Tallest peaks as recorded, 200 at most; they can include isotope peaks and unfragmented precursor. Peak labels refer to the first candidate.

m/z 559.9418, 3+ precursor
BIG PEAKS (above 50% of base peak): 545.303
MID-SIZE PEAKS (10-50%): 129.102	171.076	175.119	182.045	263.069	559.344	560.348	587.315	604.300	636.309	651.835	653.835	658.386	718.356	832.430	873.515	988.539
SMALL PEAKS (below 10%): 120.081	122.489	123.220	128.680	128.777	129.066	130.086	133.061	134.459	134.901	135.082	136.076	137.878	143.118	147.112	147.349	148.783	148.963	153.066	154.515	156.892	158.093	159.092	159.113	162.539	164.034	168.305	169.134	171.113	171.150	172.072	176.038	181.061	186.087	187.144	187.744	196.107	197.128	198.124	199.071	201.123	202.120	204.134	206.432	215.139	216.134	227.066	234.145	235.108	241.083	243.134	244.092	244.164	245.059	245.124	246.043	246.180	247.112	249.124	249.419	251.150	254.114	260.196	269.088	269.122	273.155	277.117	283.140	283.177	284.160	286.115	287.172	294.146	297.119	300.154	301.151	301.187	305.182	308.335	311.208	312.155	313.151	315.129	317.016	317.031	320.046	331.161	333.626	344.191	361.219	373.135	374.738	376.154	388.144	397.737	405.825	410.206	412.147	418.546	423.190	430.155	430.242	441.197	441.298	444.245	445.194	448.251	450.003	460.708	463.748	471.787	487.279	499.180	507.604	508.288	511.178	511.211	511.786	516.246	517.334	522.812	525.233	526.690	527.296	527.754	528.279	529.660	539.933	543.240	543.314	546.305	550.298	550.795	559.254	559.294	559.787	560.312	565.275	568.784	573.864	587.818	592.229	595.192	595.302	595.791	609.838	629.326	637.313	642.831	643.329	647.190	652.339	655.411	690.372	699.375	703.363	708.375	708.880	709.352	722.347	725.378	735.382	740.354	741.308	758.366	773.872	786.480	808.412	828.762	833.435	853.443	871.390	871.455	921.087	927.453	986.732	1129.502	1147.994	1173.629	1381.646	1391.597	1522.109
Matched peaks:
mz,ion
175.119,y(1) +R
361.219,y(3) +SV
448.251,y(4) +S
545.303,y(5) +P
273.155,y(5)^2
658.386,y(6) +L
786.480,y(7) +K
873.515,y(8) +S
988.539,y(9) +D
1173.629,y(11) +GQ
587.315,y(11)^2
651.835,y(12)^2 +E
708.375,y(13)^2 +L
263.069,b(2) +DM[Oxidation]
376.154,b(3) +L
158.093,y(1)-NH3
344.191,y(3)-NH3
430.242,y(4)-H2O
527.296,y(5)-H2O
528.279,y(5)-NH3
642.831,y(12)-H2O^2
699.375,y(13)-H2O^2
199.071,b(2)-CH4SO
245.059,b(2)-H2O
312.155,b(3)-CH4SO
441.197,b(4)-CH4SO
741.308,b(7)-CH4SO
186.087,int. GQ
198.124,int. SK-H2O
215.139,int. LE-CO
216.134,int. SK
243.134,int. LE
244.092,int. QD
297.119,int. EGQ-H2O
300.154,int. LEG
313.151,int. DSK-H2O
315.129,int. EGQ
331.161,int. DSK
388.144,int. GQDS
430.155,int. EGQD
444.245,int. DSKL
546.305,y(5) M+1
587.818,y(11)^2 M+1
643.329,y(12)-H2O^2 M+1
652.339,y(12)^2 M+1
708.880,y(13)^2 M+1
Interpretation: DM[Oxidation]LEGQDSKLPSSVR
Estimated confidence: very strong, 99%
Runners-up: none in contention
Elemental formula: C68H116N20O27S
Mass error: -0.2 ppm
Matched intensity: 41%
Bonds covered: 11 of 14
Neutral mass: 1676.804 Da
Residues the ladder does not order: D1-M2, G5-Q6, S13-V14

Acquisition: Sample origin: Homo sapiens. Sample conditions: clinical group: histologically normal; time: fetal; material: ovary; extract: basic reversed-phase peptide fractionation; method: basic reversed-phase fractionation, LTQ Orbitrap Elite; fraction: 16. The protein sample was treated with trypsin for digestion. MS2 fragmentation method: HCD.